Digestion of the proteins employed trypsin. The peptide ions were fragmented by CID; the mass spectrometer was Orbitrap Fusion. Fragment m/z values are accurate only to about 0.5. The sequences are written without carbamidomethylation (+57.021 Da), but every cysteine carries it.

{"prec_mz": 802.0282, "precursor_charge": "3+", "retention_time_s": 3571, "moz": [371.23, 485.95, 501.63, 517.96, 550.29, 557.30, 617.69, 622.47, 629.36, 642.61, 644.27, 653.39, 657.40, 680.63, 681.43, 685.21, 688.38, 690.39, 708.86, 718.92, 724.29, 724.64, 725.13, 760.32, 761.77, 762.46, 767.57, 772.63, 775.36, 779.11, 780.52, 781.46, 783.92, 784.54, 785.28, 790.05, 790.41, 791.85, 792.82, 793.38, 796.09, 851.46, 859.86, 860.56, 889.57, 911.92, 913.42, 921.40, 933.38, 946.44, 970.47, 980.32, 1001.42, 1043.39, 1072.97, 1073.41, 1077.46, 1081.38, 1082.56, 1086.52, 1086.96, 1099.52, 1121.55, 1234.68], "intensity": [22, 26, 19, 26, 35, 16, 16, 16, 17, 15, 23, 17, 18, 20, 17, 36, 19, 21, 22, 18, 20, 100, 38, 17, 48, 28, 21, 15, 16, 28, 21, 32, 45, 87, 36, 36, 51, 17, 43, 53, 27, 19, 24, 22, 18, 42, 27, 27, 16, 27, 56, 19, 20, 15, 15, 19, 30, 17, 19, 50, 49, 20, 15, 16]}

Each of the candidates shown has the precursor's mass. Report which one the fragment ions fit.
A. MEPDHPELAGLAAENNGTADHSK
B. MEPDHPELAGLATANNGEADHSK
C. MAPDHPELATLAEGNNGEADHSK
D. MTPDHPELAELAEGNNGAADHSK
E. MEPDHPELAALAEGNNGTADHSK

The answer is D. Tally of matched b and y ions: 6 for A, 8 for B, 5 for C, 18 for D and 6 for E.

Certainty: almost certain, 99%
Ion assignments: 371.23 = y3+, 485.95 = y10++, 550.29 = y11++, 557.30 = y5+, 617.69 = b11++, 642.61 = y13++, 644.27 = b12-H2O++, 653.39 = b12++, 685.21 = y7+, 708.86 = b13-H2O++, 724.64 = b21+++ or y21+++, 796.09 = p-H2O+++, 851.46 = b16-H2O++, 860.56 = b16++, 911.92 = y18++, 913.42 = y9+, 921.40 = b8+, 970.47 = y10+, 980.32 = y19++, 1086.52 = y21++, 1099.52 = y11+, 1121.55 = b10+, 1234.68 = b11+